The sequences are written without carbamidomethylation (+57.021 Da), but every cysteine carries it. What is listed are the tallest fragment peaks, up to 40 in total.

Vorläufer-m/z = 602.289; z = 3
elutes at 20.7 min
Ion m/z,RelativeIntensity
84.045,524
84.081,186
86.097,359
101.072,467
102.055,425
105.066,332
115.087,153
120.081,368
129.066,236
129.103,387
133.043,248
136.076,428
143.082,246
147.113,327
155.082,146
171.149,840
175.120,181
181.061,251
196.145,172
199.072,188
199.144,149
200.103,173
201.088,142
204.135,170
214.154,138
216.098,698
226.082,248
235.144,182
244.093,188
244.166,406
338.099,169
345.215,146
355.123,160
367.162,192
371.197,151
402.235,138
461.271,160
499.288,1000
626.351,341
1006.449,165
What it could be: {"ENEAQAAAETTEVKEGK": "fairly high"}
Mods: none
Chemical formula: C73H121N21O32
Calculated mass: 1803.8487 Da
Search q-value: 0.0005
Protein's organism: Felis catus
Precursor neutral mass: 1803.845 Da
Residues whose order the peaks leave open: E1-N2, E3-V13, K14-E15
What each peak is:
84.045	imm. E-H2O
84.081	imm. K-NH3
101.072	imm. Q
102.055	a1+
129.103	y1-H2O+
147.113	y1+
204.135	y2+
216.098	a2+
226.082	b2-H2O+
244.093	b2+
355.123	b3-H2O+
461.271	y4+

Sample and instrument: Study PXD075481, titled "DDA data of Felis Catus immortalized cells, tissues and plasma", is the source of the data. The biological source of the sample is Felis catus. Sample details: material: brain tissue; health: healthy. Cleavage enzyme: trypsin. Acquired on Q Exactive HF with HCD.